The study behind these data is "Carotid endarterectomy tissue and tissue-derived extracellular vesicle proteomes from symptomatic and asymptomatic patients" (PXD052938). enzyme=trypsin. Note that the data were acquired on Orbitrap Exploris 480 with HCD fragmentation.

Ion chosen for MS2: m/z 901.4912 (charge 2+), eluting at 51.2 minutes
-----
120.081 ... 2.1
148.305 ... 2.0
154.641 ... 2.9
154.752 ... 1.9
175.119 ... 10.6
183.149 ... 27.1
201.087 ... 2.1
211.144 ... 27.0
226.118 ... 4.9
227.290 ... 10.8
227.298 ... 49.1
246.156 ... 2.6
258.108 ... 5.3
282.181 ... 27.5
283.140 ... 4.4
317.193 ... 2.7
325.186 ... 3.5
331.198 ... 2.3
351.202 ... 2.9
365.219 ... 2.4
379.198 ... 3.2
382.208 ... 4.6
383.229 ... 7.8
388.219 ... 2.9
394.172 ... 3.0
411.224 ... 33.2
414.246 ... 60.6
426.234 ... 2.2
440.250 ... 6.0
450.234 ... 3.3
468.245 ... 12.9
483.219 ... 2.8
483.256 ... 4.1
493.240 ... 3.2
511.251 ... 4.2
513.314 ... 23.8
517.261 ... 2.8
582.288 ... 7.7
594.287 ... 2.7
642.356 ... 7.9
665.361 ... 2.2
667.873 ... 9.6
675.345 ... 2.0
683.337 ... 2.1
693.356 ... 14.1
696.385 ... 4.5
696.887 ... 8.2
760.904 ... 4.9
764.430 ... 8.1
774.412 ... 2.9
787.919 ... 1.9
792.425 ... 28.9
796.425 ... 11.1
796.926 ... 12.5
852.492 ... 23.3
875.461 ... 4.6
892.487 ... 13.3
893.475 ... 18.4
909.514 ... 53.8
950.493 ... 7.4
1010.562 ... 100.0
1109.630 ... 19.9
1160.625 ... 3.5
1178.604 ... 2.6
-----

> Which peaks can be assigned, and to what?
175.119: y1
183.149: a2
201.087: int(AE)
211.144: b2
226.118: int(PQ)
246.156: y2
258.108: int(AEG)
282.181: b3
283.140: int(GPQ)
317.193: y3
325.186: int(PQV)
382.208: int(GPQV)
383.229: a4
411.224: b4
414.246: y4
426.234: int(PQVT)
440.250: a5
450.234: b5-H2O
468.245: b5
483.256: int(PQVTG)
513.314: y5
642.356: y6
665.361: a7
667.873: y13^2
675.345: b7-H2O
693.356: b7
696.385: y14^2
760.904: y15^2
764.430: a8
774.412: b8-H2O
787.919: y16-NH3^2
792.425: b8
796.425: y16^2
796.926: y16^2 isotope
852.492: y8
875.461: b9-H2O
892.487: precursor-H2O^2
893.475: b9
909.514: y9
950.493: b10
1010.562: y10
1109.630: y11
1160.625: b12

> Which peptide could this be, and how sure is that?
PLAEGPQVTGPIEVPAAR
Confidence in the match: 0.99

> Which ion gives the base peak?
The ion observed at m/z 1010.562 is y10. It represents the last 10 residues (TGPIEVPAAR), charge 1+.